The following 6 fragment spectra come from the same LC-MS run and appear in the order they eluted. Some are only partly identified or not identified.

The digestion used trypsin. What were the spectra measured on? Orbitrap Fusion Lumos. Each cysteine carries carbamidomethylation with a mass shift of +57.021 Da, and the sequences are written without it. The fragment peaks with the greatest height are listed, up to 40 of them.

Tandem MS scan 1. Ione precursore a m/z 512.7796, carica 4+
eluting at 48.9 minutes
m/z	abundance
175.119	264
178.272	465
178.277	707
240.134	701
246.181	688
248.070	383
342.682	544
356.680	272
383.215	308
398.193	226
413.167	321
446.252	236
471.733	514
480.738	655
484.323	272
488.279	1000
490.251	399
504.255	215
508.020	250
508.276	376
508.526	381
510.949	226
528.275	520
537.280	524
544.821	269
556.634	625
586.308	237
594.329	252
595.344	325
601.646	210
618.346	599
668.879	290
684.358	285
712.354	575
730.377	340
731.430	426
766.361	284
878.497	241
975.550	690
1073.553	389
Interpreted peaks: 488.279 -> y8 2+; 240.134 -> a3; 975.550 -> y8; 246.181 -> y2; 480.738 -> b9 2+; 556.634 -> y14 3+; 618.346 -> y5; 712.354 -> b7; 537.280 -> b10 2+; 528.275 -> b10-H2O 2+; 471.733 -> b9-H2O 2+; 731.430 -> y6; 490.251 -> y4; 1073.553 -> b10; 508.526 -> precursor-NH3 4+; 508.276 -> precursor-H2O 4+; 730.377 -> int. PFLKDE; 595.344 -> y10 2+; 668.879 -> y11 2+; 684.358 -> a7; 356.680 -> b7 2+; 544.821 -> y9 2+; 594.329 -> y15 3+; 878.497 -> y7; 446.252 -> y11 3+; 510.949 -> y13 3+; 601.646 -> b16 3+
Best candidate: N[-17.0265]GLLHGHFTLPFLKDEVK
Confidence: favoured
Close rivals: none close
Precursor neutral mass: 2047.089 Da

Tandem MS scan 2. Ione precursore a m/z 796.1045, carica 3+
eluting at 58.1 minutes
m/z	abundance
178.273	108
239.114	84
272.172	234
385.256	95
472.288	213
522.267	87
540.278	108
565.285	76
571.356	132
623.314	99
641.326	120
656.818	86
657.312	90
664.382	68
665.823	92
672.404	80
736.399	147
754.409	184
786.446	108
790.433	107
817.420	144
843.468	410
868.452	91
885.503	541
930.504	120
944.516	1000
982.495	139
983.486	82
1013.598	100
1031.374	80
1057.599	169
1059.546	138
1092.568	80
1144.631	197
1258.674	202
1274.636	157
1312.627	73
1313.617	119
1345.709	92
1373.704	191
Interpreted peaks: nothing assigned
Best candidate: none found
Precursor neutral mass: 2385.292 Da

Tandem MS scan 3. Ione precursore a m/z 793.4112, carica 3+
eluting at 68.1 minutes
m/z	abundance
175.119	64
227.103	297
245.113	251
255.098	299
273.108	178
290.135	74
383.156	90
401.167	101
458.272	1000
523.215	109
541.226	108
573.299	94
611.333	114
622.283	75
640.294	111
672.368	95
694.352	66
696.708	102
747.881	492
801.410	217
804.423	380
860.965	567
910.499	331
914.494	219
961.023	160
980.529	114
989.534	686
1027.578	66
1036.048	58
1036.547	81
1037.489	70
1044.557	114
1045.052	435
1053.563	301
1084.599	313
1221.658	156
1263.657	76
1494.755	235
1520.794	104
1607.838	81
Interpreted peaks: 458.272 -> y4; 989.534 -> y19 2+; 860.965 -> y16 2+; 747.881 -> y14 2+; 1045.052 -> y20-NH3 2+; 804.423 -> y15 2+; 910.499 -> y17 2+; 1084.599 -> y10; 1053.563 -> y20 2+; 255.098 -> b2-H2O; 245.113 -> a2; 1494.755 -> y14; 914.494 -> y8; 801.410 -> y7; 273.108 -> b2; 961.023 -> y18 2+; 1221.658 -> y11; 611.333 -> y11 2+; 980.529 -> y19-H2O 2+; 1044.557 -> y20-H2O 2+; 640.294 -> b6-H2O; 541.226 -> b5-H2O; 401.167 -> b3; 672.368 -> y6; 573.299 -> y5; 383.156 -> b3-H2O; 1607.838 -> y15; 1027.578 -> y9; 175.119 -> y1
Best candidate: [+42.0106]-TEQGTVLIGSEHGLIEVDPVSR
Confidence: favoured
Close rivals: none close
Precursor neutral mass: 2377.212 Da

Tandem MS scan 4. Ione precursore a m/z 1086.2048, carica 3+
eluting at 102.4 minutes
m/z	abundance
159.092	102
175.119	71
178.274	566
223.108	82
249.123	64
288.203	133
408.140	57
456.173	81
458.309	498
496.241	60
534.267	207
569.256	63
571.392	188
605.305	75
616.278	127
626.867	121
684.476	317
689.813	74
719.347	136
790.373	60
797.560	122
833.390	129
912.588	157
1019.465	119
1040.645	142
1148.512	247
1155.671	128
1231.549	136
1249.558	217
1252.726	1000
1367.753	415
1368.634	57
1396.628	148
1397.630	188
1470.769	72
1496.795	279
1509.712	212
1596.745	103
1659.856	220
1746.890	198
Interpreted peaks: 1252.726 -> y11; 458.309 -> y4; 1367.753 -> y12; 684.476 -> y6; 1496.795 -> y13; 1148.512 -> b10; 1659.856 -> y14; 1249.558 -> b11; 1509.712 -> b13; 534.267 -> b4; 1746.890 -> y15; 1397.630 -> b12 M+1; 571.392 -> y5; 912.588 -> y8; 1396.628 -> b12; 1040.645 -> y9; 719.347 -> b6; 1231.549 -> b11-H2O; 288.203 -> y2; 833.390 -> b8; 1155.671 -> y10; 616.278 -> b11-H2O 2+; 797.560 -> y7; 626.867 -> y11 2+; 1019.465 -> b9; 1596.745 -> b14; 159.092 -> Imm-W; 456.173 -> int. DPDQ; 605.305 -> b5; 689.813 -> b12-H2O 2+; 175.119 -> y1; 249.123 -> int. TF; 569.256 -> int. PDQDI; 1368.634 -> a12; 408.140 -> int. YED
Best candidate: RDYVANGGWETFLSYEDPDQDILIGLLR at M+1
Confidence: secure
Close rivals: none close
Precursor neutral mass: 3255.593 Da (M+1 peak)

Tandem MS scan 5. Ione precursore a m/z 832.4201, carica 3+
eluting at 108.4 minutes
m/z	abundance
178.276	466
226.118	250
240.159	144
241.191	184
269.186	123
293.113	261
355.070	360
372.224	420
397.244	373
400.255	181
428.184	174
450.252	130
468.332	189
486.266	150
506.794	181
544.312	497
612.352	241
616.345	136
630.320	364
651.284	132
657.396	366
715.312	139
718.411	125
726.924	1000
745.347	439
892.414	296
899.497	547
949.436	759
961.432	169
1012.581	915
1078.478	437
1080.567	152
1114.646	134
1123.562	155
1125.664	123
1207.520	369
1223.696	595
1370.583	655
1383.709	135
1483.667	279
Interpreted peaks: 1012.581 -> b8; 949.436 -> y9; 1370.583 -> y12; 899.497 -> b7; 544.312 -> b4; 745.347 -> y7; 1078.478 -> y10; 372.224 -> y3; 397.244 -> b3; 1207.520 -> y11; 657.396 -> b5; 630.320 -> y6; 892.414 -> y8; 1483.667 -> y13; 293.113 -> int. YE; 226.118 -> int. PQ; 241.191 -> a2; 486.266 -> y4; 1125.664 -> b9; 269.186 -> b2
Best candidate: [+42.0106]-LLQFIQNIIYEEGFDGSNPQK
Confidence: favoured
Close rivals: none close
Precursor neutral mass: 2494.238 Da

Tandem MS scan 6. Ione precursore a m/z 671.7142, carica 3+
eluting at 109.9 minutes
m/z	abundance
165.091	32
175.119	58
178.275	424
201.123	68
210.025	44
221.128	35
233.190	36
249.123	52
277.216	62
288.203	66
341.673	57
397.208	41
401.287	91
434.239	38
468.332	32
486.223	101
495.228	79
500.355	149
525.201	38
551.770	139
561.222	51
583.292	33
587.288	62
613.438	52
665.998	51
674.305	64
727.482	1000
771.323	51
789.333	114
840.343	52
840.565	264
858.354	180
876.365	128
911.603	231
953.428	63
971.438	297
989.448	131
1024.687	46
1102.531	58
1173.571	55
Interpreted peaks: 727.482 -> y7; 971.438 -> b8-H2O; 840.565 -> y8; 911.603 -> y9; 858.354 -> b7-H2O; 500.355 -> y4; 989.448 -> b8; 876.365 -> b7; 789.333 -> b6; 401.287 -> y3; 201.123 -> int. SL; 288.203 -> y2; 674.305 -> b5; 175.119 -> y1; 1102.531 -> b9; 1173.571 -> b10; 613.438 -> y5; 771.323 -> b6-H2O; 561.222 -> b4; 1024.687 -> y10
Best candidate: [+42.0106]-ELEM[+15.9949]LDSLLALGGLVLLR
Confidence: favoured
Close rivals: none close
Precursor neutral mass: 2012.121 Da